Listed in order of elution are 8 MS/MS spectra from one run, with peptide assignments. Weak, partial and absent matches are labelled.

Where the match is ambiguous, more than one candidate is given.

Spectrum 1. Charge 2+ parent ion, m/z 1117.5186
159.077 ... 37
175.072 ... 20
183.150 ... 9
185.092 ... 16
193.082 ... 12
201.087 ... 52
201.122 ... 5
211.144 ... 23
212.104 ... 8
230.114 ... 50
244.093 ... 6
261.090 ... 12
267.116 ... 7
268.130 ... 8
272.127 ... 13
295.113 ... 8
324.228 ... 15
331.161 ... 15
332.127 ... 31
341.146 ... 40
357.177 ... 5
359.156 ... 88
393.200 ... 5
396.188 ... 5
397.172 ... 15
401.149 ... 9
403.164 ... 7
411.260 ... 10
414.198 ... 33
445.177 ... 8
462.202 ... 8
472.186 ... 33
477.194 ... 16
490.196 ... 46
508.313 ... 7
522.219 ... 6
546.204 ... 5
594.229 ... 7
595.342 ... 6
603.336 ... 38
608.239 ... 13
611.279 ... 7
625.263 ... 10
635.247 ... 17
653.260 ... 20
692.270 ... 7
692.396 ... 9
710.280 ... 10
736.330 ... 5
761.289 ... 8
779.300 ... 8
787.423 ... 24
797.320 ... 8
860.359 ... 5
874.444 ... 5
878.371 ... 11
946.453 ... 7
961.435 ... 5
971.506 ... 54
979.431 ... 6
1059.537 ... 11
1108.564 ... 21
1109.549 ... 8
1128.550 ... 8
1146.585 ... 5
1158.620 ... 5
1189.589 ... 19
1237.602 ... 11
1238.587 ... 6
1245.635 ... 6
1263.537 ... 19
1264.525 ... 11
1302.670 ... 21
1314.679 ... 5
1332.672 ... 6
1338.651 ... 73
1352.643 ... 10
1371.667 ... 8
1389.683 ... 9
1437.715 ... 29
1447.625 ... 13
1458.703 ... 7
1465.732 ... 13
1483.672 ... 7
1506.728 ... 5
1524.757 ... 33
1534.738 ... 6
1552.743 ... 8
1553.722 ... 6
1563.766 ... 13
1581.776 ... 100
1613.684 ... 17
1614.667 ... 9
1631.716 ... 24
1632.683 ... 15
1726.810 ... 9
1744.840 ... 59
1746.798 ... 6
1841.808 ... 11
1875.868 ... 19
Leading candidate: SAAEMYGSVTEHPSPSPLLSSS
Certainty: confident, 99%
Molecular formula: C95H148N24O36S; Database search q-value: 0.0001; Species: Homo sapiens; Observed mass: 2233.023 Da
Ion assignments: 159.077 = b2 | 175.072 = y2-H2O | 183.150 = internal-PL-CO | 185.092 = internal-PS | 193.082 = y2 | 201.087 = internal-AE | 201.122 = internal-VT | 211.144 = internal-PL | 212.104 = b3-H2O | 230.114 = b3 | 261.090 = internal-EM | 267.116 = internal-MY-CO | 272.127 = internal-AAE | 295.113 = internal-MY | 324.228 = internal-PLL | 331.161 = a4 | 332.127 = internal-AEM | 341.146 = b4-H2O | 359.156 = b4 | 393.200 = y4 | 403.164 = internal-AAEM | 411.260 = internal-SPLL | 462.202 = a5 | 472.186 = b5-H2O | 490.196 = b5 | 508.313 = internal-PSPLL | 595.342 = internal-PSPLLS | 603.336 = y6 | 625.263 = a6 | 635.247 = b6-H2O | 653.260 = b6 | 692.270 = b7-H2O | 710.280 = b7 | 779.300 = b8-H2O | 787.423 = y8 | 797.320 = b8 | 874.444 = y9 | 878.371 = b9-H2O | 971.506 = y10 | 979.431 = b10-H2O | 1108.564 = y11 | 1237.602 = y12 | 1263.537 = b12 | 1338.651 = y13 | 1437.715 = y14 | 1447.625 = b14 | 1506.728 = y15-H2O | 1524.757 = y15 | 1563.766 = y16-H2O | 1581.776 = y16 | 1613.684 = b16-H2O | 1631.716 = b16 | 1726.810 = y17-H2O | 1744.840 = y17 | 1841.808 = b18 | 1875.868 = y18

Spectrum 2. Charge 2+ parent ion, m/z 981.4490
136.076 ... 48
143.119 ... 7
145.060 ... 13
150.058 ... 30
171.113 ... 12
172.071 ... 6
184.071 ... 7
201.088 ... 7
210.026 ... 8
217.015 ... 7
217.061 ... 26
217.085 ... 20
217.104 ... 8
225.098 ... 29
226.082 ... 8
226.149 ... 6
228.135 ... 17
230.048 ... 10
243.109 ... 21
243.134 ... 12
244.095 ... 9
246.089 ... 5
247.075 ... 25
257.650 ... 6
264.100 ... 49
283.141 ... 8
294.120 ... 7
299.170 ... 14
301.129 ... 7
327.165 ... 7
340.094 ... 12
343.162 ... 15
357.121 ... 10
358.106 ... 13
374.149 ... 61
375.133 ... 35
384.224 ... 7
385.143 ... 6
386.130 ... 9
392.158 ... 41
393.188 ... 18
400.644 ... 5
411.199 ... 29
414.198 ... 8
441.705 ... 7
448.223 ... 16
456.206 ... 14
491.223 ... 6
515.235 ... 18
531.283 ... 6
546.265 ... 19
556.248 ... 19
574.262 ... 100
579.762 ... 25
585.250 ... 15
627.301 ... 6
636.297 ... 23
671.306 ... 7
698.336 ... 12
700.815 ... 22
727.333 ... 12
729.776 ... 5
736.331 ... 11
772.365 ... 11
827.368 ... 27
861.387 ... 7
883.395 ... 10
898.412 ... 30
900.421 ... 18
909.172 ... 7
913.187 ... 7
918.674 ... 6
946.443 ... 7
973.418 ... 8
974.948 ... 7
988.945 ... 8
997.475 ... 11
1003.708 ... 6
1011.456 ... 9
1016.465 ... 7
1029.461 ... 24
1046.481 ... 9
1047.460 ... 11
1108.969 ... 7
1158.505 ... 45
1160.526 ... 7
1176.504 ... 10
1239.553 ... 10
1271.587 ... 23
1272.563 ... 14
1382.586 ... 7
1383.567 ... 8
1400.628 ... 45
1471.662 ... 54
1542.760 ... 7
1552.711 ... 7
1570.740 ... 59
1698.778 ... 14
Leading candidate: HSSVYPTQEELEAVQNM
Certainty: confident, 99%
Molecular formula: C83H128N22O31S; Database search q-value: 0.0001; Species: Homo sapiens; Observed mass: 1960.883 Da
Ion assignments: 136.076 = immonium Y | 143.119 = internal-AV-CO | 150.058 = y1 | 171.113 = internal-AV | 201.088 = internal-EA | 225.098 = b2 | 228.135 = internal-VQ | 243.109 = internal-QN | 243.134 = internal-EL | 246.089 = y2-H2O | 247.075 = y2-NH3 | 264.100 = y2 | 294.120 = b3-H2O | 299.170 = internal-AVQ | 327.165 = internal-PTQ | 374.149 = y3-H2O | 375.133 = y3-NH3 | 392.158 = y3 | 393.188 = b4-H2O | 411.199 = b4 | 441.705 = b8-H2O++ | 456.206 = internal-PTQE | 491.223 = y4 | 515.235 = b9++ | 546.265 = a5 | 556.248 = b5-H2O | 574.262 = b5 | 579.762 = b10++ | 585.250 = internal-PTQEE | 627.301 = b11-H2O++ | 636.297 = b11++ | 671.306 = b6 | 698.336 = internal-PTQEEL | 700.815 = b12++ | 727.333 = b13-H2O++ | 736.331 = b13++ | 772.365 = b7 | 883.395 = b8-NH3 | 898.412 = b16-NH3++ | 900.421 = b8 | 1011.456 = b9-H2O | 1029.461 = b9 | 1158.505 = b10 | 1271.587 = b11 | 1400.628 = b12 | 1471.662 = b13 | 1552.711 = b14-H2O | 1570.740 = b14 | 1698.778 = b15

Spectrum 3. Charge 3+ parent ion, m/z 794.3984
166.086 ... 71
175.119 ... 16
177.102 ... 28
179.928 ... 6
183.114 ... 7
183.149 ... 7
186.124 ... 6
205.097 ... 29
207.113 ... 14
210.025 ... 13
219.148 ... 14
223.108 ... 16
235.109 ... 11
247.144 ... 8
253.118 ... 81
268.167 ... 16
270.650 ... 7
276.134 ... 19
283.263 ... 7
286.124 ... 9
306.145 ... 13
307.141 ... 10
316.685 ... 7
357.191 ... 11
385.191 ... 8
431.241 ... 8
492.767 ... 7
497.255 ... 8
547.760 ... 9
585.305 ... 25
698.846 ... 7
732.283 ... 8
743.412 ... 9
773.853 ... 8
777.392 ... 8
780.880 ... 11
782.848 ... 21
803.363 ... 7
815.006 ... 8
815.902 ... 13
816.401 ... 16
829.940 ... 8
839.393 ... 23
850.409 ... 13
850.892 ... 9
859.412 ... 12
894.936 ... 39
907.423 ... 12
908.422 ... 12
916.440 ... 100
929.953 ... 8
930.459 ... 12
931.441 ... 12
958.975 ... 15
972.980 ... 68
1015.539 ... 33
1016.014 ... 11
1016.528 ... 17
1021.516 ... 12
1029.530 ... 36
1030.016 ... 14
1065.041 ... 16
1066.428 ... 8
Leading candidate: GPLPLSSQHRGDADQASNILASF
Certainty: probable, 90%
Molecular formula: C102H161N31O35; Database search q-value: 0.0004; Species: Homo sapiens; Observed mass: 2380.173 Da
Ion assignments: 166.086 = y1 | 235.109 = y2-H2O | 253.118 = y2 | 268.167 = b3 | 306.145 = y3-H2O | 815.902 = b16++ | 816.401 = b16++ isotope | 850.409 = b17-H2O++ | 859.412 = b17++ | 916.440 = b18++ | 972.980 = b19++ | 1029.530 = b20++ | 1065.041 = b21++

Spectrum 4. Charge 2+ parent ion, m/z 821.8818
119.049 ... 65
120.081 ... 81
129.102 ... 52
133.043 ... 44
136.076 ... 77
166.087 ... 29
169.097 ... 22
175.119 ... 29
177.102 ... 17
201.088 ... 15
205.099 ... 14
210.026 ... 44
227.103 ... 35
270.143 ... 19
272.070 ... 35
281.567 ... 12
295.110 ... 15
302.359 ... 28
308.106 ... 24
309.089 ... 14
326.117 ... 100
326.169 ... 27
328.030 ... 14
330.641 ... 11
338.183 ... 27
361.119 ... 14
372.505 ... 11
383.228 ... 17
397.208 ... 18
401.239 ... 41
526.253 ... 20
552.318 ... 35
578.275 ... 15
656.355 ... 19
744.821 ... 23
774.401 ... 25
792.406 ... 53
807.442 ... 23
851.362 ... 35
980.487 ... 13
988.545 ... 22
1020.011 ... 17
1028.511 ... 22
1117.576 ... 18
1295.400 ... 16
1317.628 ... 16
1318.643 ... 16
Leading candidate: MKGNFTLPEVAEC[Carbamidomethyl]F
Certainty: probable, 90%
Molecular formula: C73H111N17O22S2; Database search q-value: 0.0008; Species: Homo sapiens; Observed mass: 1641.749 Da
Ion assignments: 120.081 = immonium F | 133.043 = immonium C(cam) | 166.087 = y1 | 308.106 = y2-H2O | 326.117 = y2 | 326.169 = internal-PEV | 361.119 = internal-AEC[Carbamidomethyl] | 397.208 = internal-PEVA | 526.253 = internal-PEVAE | 578.275 = b5 | 774.401 = b7-H2O | 792.406 = b7 | 851.362 = y7 | 1117.576 = b10

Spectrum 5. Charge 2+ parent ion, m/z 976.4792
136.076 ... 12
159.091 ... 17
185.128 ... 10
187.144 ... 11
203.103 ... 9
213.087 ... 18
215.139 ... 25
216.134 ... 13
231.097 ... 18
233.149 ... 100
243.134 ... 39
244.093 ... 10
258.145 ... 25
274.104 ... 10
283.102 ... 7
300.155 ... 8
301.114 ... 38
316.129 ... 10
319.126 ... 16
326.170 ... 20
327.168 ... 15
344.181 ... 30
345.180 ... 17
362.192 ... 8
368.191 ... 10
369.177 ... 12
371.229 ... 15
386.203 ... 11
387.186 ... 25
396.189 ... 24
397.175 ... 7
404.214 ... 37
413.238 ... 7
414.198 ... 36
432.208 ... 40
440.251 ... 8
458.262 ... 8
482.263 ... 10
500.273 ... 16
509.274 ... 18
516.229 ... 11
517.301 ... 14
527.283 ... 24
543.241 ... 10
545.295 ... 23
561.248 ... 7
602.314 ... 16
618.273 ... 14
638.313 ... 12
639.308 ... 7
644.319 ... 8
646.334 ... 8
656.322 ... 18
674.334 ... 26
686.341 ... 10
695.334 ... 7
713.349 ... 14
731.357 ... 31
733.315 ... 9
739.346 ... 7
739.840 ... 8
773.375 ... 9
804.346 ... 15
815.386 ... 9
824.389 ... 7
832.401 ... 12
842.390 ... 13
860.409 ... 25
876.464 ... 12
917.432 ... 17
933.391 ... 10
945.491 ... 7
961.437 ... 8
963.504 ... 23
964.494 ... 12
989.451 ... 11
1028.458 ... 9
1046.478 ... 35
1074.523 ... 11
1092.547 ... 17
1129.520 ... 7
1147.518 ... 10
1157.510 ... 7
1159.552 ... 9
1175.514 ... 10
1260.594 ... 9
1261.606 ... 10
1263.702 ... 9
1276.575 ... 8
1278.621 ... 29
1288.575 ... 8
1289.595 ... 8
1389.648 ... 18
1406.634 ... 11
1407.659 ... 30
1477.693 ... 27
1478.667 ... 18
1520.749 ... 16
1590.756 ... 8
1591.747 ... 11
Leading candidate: SSSGLLEWESKSDALETL
Certainty: confident, 99%
Molecular formula: C84H134N20O33; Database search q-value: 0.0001; Species: Homo sapiens; Observed mass: 1950.944 Da
Ion assignments: 159.091 = immonium W | 185.128 = internal-AL | 203.103 = internal-ET-CO | 213.087 = internal-ET-H2O | 215.139 = y2-H2O | 216.134 = internal-SK | 231.097 = internal-ET | 233.149 = y2 | 243.134 = internal-LE | 244.093 = b3-H2O | 258.145 = internal-SGL | 274.104 = internal-SDA | 300.155 = internal-DAL | 301.114 = b4-H2O | 316.129 = internal-EW | 319.126 = b4 | 327.168 = internal-ESK-H2O | 344.181 = y3-H2O | 345.180 = internal-ESK | 362.192 = y3 | 371.229 = internal-SGLL | 387.186 = internal-SDAL | 404.214 = a5 | 413.238 = internal-GLLE | 414.198 = b5-H2O | 432.208 = b5 | 482.263 = y9++ | 517.301 = a6 | 527.283 = b6-H2O | 545.295 = b6 | 656.322 = b7-H2O | 674.334 = b7 | 695.334 = y12-H2O++ | 739.346 = b14++ | 842.390 = b8-H2O | 860.409 = b8 | 876.464 = y8 | 945.491 = y9-H2O | 963.504 = y9 | 989.451 = b9 | 1074.523 = y10-H2O | 1092.547 = y10 | 1260.594 = y11-H2O | 1261.606 = y11-NH3 | 1278.621 = y11 | 1389.648 = y12-H2O | 1406.634 = b13 | 1407.659 = y12 | 1477.693 = b14 | 1520.749 = y13 | 1590.756 = b15 | 1591.747 = b15 isotope

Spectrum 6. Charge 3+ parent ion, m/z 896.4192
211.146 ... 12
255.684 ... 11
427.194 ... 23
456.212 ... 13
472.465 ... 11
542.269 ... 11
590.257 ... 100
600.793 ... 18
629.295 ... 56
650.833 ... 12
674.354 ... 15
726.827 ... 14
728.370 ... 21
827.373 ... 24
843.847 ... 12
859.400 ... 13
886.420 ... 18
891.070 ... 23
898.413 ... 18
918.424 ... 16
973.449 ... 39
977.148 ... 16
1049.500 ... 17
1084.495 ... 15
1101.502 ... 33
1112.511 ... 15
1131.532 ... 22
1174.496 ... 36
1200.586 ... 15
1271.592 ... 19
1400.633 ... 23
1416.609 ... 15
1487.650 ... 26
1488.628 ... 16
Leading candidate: H[Oxidation]SSVYPTQEELEAVQNMVSHTER
Certainty: likely, 70%
Observed mass: 2686.236 Da
Ion assignments: 427.194 = b4 | 542.269 = y4 | 590.257 = b5 | 600.793 = y10++ | 629.295 = y5 | 728.370 = y6 | 859.400 = y7 | 886.420 = y15++ | 898.413 = b8-H2O | 973.449 = y8 | 1049.500 = y18++ | 1084.495 = y9-NH3 | 1101.502 = y9 | 1174.496 = b10 | 1200.586 = y10 | 1271.592 = y11 | 1400.633 = y12 | 1416.609 = b12 | 1487.650 = b13

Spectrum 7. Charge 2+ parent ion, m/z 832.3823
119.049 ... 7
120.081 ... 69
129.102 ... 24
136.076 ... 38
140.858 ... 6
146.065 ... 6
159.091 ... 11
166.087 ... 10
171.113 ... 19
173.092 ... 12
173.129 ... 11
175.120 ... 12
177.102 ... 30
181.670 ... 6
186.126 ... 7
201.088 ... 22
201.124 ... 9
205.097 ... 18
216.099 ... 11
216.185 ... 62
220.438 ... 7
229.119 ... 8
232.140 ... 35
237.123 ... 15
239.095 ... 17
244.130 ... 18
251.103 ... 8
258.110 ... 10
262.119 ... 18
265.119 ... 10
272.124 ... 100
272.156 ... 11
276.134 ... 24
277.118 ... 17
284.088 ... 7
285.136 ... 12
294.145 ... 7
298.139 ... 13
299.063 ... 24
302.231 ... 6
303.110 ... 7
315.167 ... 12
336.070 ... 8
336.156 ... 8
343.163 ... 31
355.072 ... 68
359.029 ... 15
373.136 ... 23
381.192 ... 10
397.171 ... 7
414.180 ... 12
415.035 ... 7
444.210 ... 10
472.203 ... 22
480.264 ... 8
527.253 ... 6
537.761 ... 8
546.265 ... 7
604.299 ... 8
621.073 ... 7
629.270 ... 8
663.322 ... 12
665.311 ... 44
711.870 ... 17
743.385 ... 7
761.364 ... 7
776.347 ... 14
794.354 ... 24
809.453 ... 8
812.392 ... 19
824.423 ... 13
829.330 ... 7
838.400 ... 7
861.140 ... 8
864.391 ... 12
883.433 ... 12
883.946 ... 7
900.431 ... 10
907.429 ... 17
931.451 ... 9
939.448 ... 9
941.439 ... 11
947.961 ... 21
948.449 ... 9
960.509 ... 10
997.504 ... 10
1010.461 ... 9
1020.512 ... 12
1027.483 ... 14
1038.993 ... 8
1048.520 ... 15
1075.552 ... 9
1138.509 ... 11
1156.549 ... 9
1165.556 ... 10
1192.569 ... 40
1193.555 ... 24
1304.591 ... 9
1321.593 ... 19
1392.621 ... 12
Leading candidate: GDVAEGDLIEHFSQF
Certainty: confident, 99%
Molecular formula: C74H106N18O26; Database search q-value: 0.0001; Species: Homo sapiens; Observed mass: 1662.750 Da
Ion assignments: 120.081 = immonium F | 166.087 = y1 | 244.130 = a3 | 258.110 = internal-AEG | 272.124 = b3 | 276.134 = y2-H2O | 277.118 = y2-NH3 | 294.145 = y2 | 315.167 = a4 | 343.163 = b4 | 373.136 = internal-AEGD | 414.180 = internal-EHF | 444.210 = a5 | 472.203 = b5 | 665.311 = y5 | 776.347 = y6-H2O | 794.354 = y6 | 907.429 = y7 | 1020.512 = y8 | 1192.569 = y10 | 1304.591 = y11-NH3 | 1321.593 = y11 | 1392.621 = y12

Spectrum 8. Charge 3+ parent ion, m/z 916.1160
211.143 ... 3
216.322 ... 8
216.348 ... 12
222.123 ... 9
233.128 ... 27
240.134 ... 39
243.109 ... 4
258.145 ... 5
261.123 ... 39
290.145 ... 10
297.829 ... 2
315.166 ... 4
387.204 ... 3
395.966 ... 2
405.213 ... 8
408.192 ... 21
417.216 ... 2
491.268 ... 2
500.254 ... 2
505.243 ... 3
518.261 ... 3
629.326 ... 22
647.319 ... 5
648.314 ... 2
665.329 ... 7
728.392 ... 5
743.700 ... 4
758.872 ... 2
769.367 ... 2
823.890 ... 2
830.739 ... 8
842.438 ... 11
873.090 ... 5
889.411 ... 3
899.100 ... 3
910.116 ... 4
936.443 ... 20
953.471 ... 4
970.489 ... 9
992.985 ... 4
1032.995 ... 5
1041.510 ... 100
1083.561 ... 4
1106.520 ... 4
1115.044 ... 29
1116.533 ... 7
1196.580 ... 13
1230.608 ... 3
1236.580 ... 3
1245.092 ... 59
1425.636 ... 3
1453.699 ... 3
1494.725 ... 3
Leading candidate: unknown
Observed mass: 2745.326 Da

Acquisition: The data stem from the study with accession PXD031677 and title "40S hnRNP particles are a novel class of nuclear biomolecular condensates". Source species: Homo sapiens. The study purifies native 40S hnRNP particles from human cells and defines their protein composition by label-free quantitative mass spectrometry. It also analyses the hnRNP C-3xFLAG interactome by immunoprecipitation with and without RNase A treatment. Peptides were produced with trypsin as the protease.